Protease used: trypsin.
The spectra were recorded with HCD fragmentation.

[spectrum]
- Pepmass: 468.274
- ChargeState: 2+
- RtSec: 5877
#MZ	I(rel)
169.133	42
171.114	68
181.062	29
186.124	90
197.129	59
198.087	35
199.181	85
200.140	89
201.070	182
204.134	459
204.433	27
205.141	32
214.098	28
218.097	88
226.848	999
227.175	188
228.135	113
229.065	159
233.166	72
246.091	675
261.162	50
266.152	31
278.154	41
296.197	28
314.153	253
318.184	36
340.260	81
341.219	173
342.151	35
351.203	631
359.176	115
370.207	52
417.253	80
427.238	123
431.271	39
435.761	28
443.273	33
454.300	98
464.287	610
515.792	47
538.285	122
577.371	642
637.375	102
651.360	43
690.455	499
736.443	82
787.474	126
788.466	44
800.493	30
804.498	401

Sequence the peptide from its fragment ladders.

For precursor m/z 468.274 and charge 2+: neutral mass 934.533 Da.

With water plus a proton (19.018) as the starting point, the y ladder from the C-terminus reads:
y2 204.134: +185.116 = a gap, perhaps G + K
y3 351.203: +147.069 = F
y4 464.287: +113.084 = L/I
y5 577.371: +113.084 = L/I
y6 690.455: +113.084 = L/I
y7 804.498: +114.043 = N
Between the last y ion and the whole peptide (MH+): 131.04 = M

b ladder, read from the N-terminal end, beginning with a proton (1.007):
b2 246.091: +245.084 = a gap, perhaps M + N
b3 359.176: +113.085 = L/I

From these steps alone: MNLLLF<185.116>. L is written for L/I.

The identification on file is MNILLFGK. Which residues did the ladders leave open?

- GK: calculated 185.116, observed 185.116
Total: 934.531 Da calculated, 934.533 Da from the precursor.

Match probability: 99%
Peak labels: {"186.124": "y2-H2O", "199.181": "IL-CO internal", "200.140": "NI-CO internal", "204.134": "y2", "218.097": "a2", "227.175": "IL internal", "228.135": "NI internal", "229.065": "b2-NH3", "233.166": "LF-CO internal", "246.091": "b2", "261.162": "LF internal", "318.184": "LFG internal", "340.260": "ILL internal", "341.219": "NIL internal", "342.151": "b3-NH3", "351.203": "y3", "359.176": "b3", "454.300": "NILL internal", "464.287": "y4", "577.371": "y5", "690.455": "y6", "787.474": "y7-NH3", "804.498": "y7"}